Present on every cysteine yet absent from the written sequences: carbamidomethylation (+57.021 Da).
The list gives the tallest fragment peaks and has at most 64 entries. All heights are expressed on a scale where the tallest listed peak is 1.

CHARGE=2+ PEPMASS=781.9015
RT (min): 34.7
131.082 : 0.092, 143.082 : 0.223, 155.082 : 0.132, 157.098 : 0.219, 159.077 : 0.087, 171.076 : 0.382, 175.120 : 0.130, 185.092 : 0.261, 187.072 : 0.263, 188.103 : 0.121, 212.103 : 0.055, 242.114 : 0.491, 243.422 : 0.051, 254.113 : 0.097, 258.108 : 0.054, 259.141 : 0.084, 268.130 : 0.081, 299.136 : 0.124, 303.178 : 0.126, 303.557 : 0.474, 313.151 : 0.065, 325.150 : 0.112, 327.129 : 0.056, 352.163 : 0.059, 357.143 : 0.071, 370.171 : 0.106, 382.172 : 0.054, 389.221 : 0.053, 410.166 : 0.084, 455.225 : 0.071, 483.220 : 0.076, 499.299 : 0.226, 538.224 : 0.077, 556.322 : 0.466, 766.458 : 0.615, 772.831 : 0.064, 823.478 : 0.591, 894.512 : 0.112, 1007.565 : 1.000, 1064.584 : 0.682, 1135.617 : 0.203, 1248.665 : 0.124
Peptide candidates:
* GEAGP[Oxidation]AGP[Oxidation]AGPIGPVGAR (90%)
Formula: C66H107N21O23 | Calculated mass: 1561.7849 Da | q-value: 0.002 | Protein: Collagen type I alpha 1 chain (COL1A1, A0A9L0RB71) | Residues: 1058-1075 | Order not shown by the fragments: G1-E2, P11-I12, P14-V15, G16-A17
Marked peaks: 175.12 y1, 303.18 y3, 499.30 y5, 556.32 y6, 766.46 y8, 823.48 y9, 894.51 y10, 1007.57 y11, 1064.58 y12, 1135.62 y13, 1248.67 y14, 187.07 b2, 258.11 b3, 410.17 b5-H2O, 538.22 b7-H2O, 159.08 a2, 143.08 int. GP[Oxidation]-CO, 155.08 int. GP, 157.10 int. VG, 171.08 int. GP[Oxidation], 185.09 int. P[Oxidation]A, 242.11 int. AGP[Oxidation], 299.14 int. GP[Oxidation]AG, 313.15 int. AGP[Oxidation]A, 483.22 int. P[Oxidation]AGP[Oxidation]AG

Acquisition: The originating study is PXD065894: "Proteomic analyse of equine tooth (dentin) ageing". The origin of the sample is Equus caballus. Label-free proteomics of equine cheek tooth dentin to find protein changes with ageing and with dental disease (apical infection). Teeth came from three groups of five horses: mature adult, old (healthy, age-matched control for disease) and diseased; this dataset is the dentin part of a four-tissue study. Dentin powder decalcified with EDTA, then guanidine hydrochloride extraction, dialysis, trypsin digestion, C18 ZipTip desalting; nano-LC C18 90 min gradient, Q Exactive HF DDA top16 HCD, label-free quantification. Sample conditions: material: dentin. Protease for the digest: trypsin. Analysis was carried out on Q Exactive HF.